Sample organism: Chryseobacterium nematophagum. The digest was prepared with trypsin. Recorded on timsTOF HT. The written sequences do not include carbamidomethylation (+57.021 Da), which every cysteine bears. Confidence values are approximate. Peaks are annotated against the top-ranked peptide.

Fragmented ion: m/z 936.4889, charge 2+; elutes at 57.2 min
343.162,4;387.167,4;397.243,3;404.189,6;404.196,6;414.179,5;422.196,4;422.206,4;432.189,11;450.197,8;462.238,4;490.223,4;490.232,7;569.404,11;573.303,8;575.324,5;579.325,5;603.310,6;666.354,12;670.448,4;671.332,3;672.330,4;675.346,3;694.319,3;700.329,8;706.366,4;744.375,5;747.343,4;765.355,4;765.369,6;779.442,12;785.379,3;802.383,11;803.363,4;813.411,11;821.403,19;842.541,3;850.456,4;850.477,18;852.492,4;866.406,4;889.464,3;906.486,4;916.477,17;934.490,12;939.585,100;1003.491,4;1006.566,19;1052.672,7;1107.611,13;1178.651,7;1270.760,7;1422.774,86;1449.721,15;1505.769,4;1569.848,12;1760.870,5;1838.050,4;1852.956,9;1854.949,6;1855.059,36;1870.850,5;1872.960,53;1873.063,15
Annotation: y5 at 579.325, y6 +S at 666.354, y7 +L at 779.442, y8 +A at 850.477, y10 +GV at 1006.566, y11 +T at 1107.611, y12 +A at 1178.651, y14 +PF at 1422.774, y15 +F at 1569.848, b5 at 450.197, b7 +PF at 694.319, b8 +A at 765.355, b9 +T at 866.406, b5-H2O at 432.189, b8-H2O at 747.343, a5 at 422.206, internal-PFATGV at 573.303
Possible identities:
1. GGTSFPFATGVALSTGFVR - very strong, 99%
Modified residues: none | Molecular formula: C86H130N22O25 | Mass error: +2.9 ppm | Backbone bonds with an ion: 9 of 18 | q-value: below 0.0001 | Observed mass: 1870.963 Da